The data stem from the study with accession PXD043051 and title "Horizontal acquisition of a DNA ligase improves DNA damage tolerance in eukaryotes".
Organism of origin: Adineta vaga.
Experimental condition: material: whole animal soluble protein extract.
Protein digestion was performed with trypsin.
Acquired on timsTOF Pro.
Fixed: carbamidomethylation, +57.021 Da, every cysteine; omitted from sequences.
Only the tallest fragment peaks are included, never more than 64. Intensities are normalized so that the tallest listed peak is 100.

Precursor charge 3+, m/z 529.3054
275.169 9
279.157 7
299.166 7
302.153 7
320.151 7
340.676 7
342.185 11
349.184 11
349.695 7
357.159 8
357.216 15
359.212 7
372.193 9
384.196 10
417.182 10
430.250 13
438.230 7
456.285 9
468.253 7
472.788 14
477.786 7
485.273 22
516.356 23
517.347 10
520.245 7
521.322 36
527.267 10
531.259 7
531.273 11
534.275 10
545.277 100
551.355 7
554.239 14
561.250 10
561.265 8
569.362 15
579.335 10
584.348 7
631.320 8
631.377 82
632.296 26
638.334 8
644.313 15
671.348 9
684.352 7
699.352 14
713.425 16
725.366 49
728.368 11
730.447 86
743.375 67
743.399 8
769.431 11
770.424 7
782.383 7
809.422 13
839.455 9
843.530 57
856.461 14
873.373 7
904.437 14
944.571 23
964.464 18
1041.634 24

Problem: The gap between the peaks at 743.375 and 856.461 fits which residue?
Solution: Delta = 113.086; match: leucine or isoleucine (L/I) (residue mass 113.084).

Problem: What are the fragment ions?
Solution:
y2: 275.169
y4: 516.356
y5: 631.377
y6: 730.447
y7: 843.530
y8: 944.571
y8 2+: 472.788
y9: 1041.634
y9 2+: 521.322
b3: 359.212
b4: 430.250
b5: 545.277
b7: 743.375
b7 2+: 372.193
b8: 856.461
y6-NH3: 713.425
y6-NH3 2+: 357.216
b3-NH3: 342.185
b5-H2O: 527.267
b7-H2O: 725.366
MVA internal: 302.153
MVAD internal: 417.182
LVDK internal: 456.285
DKLQ internal: 485.273

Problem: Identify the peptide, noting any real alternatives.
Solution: KMVADPTLVDKLQK, 99%

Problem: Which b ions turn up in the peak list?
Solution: b3, b4, b5, b7 and b8.